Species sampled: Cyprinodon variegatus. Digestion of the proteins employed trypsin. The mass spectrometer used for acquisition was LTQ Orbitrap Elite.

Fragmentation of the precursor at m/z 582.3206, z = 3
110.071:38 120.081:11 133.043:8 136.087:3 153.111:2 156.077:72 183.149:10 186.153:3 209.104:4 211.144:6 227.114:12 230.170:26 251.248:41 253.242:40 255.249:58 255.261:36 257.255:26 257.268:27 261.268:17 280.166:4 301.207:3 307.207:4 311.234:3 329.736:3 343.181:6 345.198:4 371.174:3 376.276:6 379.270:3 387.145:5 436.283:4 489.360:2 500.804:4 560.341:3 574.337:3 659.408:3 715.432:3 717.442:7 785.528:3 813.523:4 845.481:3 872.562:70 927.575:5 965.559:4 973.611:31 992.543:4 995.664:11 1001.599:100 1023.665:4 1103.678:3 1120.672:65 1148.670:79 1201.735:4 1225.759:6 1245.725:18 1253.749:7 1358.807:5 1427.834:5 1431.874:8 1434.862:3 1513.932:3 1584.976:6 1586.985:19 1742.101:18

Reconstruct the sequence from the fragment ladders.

The precursor sits at m/z 582.3206 with charge 3+, so the neutral mass is 1743.940 Da.

y fragments, read from the C-terminus, starting with one water and one proton (19.018):
y1 156.077: +137.059 = H
y2 227.114: +71.037 = A
y3 387.145: +160.031 = C(+57.02)
End of the y ladder to MH+: 1357.80 = a gap that this step does not resolve

b ladder, starting at 1.007 for a proton, read from the N-terminus:
b1 301.207: +300.200 = A with the terminal +229.16
b(n) 872.562: +571.355 = a gap that this step does not resolve
b(n) 1001.599: +129.037 = E
b(n) 1148.670: +147.071 = F
b(n) 1245.725: +97.055 = P
b(n) 1358.807: +113.082 = L/I
Delta (MH+ - H2O - last b): 368.13 = a gap that this step does not resolve

Putting the steps together: (+229.16)-A[571.355 Da]EFPLC(+57.02)AH. This is not a full sequence. Mass does not tell L from I, so L stands for either.

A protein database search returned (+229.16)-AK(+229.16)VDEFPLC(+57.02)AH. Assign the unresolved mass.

571.355: K(+229.16)VD, 571.353 by calculation
Its calculated mass is 1743.938 Da, and the precursor gives 1743.940.

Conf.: high, 99%
Fragment annotation: 110.07 imm. H; 120.08 imm. F; 133.04 imm. C(cam); 156.08 y1+; 183.15 int. PL-CO; 209.10 y2-H2O+; 211.14 int. PL; 227.11 y2+; 230.17 intact tag; 301.21 b1+; 329.74 b2++; 371.17 int. PLC(+57.02); 379.27 b3++; 387.15 y3+; 872.56 b4+; 973.61 a5+; 1001.60 b5+; 1120.67 a6+; 1148.67 b6+; 1245.73 b7+; 1358.81 b8+